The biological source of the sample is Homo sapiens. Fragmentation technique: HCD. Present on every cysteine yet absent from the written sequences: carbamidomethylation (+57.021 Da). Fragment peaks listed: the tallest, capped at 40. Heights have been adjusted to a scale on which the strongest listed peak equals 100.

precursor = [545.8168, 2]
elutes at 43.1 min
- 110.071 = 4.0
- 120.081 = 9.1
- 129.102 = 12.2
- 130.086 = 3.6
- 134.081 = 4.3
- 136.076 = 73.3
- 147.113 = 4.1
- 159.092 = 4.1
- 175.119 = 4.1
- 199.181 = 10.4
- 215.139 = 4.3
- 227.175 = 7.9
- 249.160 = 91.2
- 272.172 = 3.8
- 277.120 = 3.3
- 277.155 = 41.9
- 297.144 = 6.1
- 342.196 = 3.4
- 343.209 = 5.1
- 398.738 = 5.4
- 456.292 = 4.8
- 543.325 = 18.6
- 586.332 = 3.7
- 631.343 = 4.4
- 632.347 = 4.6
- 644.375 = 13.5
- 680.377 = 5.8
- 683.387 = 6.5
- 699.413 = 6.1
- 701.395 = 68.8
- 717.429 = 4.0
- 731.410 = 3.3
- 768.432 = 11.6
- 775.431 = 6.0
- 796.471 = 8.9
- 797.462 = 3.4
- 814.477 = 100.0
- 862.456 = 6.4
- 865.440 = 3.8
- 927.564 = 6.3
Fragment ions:
* 814.48 = y8
* 249.16 = a2
* 136.08 = imm(Y)
* 701.40 = y7
* 277.16 = b2
* 543.33 = y5
* 644.38 = y6
* 199.18 = int. LL-28
* 796.47 = y8-18
* 227.18 = int. LL
* 683.39 = y7-18
* 927.56 = y9
* 398.74 = y8-18(2+)
* 343.21 = y3
* 456.29 = y4
* 272.17 = y2
* 342.20 = y7-18(2+)
Proposed sequence: YLLGTSLARP, 0.99
Chemical formula: C50H83N13O14
Precursor error: +0.7 ppm
Intensity explained: 79%
Neutral mass: 1089.619 Da
Residues whose order the peaks leave open: R9-P10